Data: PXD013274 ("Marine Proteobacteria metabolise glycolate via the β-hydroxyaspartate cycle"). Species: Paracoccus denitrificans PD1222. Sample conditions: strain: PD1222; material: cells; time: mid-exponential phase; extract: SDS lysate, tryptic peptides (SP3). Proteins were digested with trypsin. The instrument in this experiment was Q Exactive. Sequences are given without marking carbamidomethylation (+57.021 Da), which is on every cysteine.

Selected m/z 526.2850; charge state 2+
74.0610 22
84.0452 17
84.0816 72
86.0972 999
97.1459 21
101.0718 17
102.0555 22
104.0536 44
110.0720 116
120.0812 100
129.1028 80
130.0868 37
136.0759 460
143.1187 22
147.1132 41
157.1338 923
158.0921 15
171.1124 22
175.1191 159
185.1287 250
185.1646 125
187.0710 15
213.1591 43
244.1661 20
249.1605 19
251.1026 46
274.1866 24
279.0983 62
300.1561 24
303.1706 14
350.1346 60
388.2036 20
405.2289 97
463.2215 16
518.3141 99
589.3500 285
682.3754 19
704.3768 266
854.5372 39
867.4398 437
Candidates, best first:
* AIYDAIMVR (0.99)
Elemental formula: C47H78N12O13S | Precursor error: +2.1 ppm | Matched intensity: 83% | Bond coverage: 7 of 8 | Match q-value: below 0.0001 | Source protein: Pyruvate dehydrogenase complex repressor (Pden_2929, A1B669) | Taxon: Paracoccus denitrificans
Explained peaks: immonium L/I 86.0972; a2 157.1338; immonium Y 136.0759; y7 867.4398; y5 589.3500; y6 704.3768; b2 185.1287; y1 175.1191; y4 518.3141; y3 405.2289; internal YD 279.0983; internal YDA 350.1346; internal YD-CO 251.1026; immonium M 104.0536; internal DAI 300.1561; y2 274.1866; y3-NH3 388.2036; b4 463.2215; internal DA 187.0710; y1-NH3 158.0921